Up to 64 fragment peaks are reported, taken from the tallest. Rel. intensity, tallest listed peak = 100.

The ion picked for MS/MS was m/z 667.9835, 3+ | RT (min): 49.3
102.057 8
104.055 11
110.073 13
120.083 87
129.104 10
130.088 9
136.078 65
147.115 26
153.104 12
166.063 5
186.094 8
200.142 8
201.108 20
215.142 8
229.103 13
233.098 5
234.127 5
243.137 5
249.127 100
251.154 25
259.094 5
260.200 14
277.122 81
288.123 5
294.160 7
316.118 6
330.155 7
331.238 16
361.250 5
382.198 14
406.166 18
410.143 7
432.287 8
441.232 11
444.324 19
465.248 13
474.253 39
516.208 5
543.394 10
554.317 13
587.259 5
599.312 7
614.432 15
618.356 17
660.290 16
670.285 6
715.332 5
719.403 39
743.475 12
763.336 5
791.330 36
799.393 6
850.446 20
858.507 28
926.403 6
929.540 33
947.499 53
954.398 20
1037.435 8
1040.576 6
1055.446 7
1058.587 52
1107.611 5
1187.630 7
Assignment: LHMYDMYTPMTGEATIK (firm)
Mods: none; Error: +12.0 ppm; Intensity explained: 44%; Cleavages seen: 13 of 16; Protein: Oligopeptidase F (pepF, A0A5F0MEF8); Taxon: Carnobacterium divergens
Peak identities:
ion	m/z
y1	147.12
y2	260.20
y3	361.25
y4	432.29
y6	618.36
y7	719.40
y8	850.45
y9	947.50
y9²⁺	474.25
b2	251.15
b3	382.20
b5	660.29
b6	791.33
b7	954.40
b8	1055.45
y1-H2O	129.10
y1-NH3	130.09
y9-H2O²⁺	465.25
b8-H2O	1037.44
a6	763.34
a7	926.40
int. TGE	288.12
int. TPM	330.16
int. MYD	410.14
int. PMTGEA	587.26
imm. E	102.06
imm. M	104.06
imm. H	110.07
imm. Y	136.08
Probable co-eluting peptide: FEEADEAVLAIK (2+), giving b2 277.12, y3 331.24, b3 406.17, y4 444.32, y5 543.39, y6 614.43, y7 743.48, y8 858.51, y9 929.54, y10 1058.59, y11 1187.63

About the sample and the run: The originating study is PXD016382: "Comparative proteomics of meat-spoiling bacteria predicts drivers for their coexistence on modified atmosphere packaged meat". Experimental condition: material: bacterial cells; medium: meat simulation medium; time: exponential growth phase. Protease: trypsin. The measurements used Q Exactive HF-X as the mass spectrometer and HCD for fragmentation.